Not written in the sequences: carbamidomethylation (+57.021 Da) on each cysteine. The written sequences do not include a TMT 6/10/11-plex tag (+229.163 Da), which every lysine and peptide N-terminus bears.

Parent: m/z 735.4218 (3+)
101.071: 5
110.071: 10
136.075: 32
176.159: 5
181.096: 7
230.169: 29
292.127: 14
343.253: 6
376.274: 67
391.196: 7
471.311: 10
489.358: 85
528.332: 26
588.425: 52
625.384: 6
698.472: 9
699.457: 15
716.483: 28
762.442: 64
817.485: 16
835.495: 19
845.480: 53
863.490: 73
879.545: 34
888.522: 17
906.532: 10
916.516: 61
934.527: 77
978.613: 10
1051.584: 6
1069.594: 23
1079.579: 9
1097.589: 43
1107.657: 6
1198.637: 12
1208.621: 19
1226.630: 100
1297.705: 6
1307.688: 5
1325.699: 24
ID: LQGPHTAYEVYQVLK
How sure: very strong, 99%
Formula: C97[13C]8H164N22[15N]2O27 | Theoretical neutral mass: 2203.2407 Da | Matched intensity: 95% | Source protein: Glycerol-3-phosphate dehydrogenase [NAD(+)] (NEMVEDRAFT_v1g211642, A7SFV6) | Precursor neutral mass: 2203.244 Da | Stretches of unproven order: none
Assignments: 101.071 imm. Q, 110.071 imm. H, 136.075 imm. Y, 230.169 intact tag, 292.127 internal-YQ, 343.253 b1, 376.274 y1, 391.196 internal-VYQ, 471.311 b2, 489.358 y2, 528.332 b3, 588.425 y3, 625.384 b4, 698.472 y4-H2O, 699.457 y4-NH3, 716.483 y4, 762.442 b5, 835.495 a6, 845.480 b6-H2O, 863.490 b6, 879.545 y5, 906.532 a7, 916.516 b7-H2O, 934.527 b7, 978.613 y6, 1069.594 a8, 1079.579 b8-H2O, 1097.589 b8, 1107.657 y7, 1198.637 a9, 1208.621 b9-H2O, 1226.630 b9, 1297.705 a10, 1307.688 b10-H2O, 1325.699 b10

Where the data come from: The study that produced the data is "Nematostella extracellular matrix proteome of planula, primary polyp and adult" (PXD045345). The biological source of the sample is Nematostella vectensis. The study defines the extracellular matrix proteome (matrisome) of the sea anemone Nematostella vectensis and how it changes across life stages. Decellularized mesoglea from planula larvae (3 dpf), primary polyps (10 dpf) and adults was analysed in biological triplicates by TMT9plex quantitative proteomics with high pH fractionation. Sample conditions: material: decellularized mesoglea (extracellular matrix). Digested with trypsin. Analysis was carried out on Q Exactive.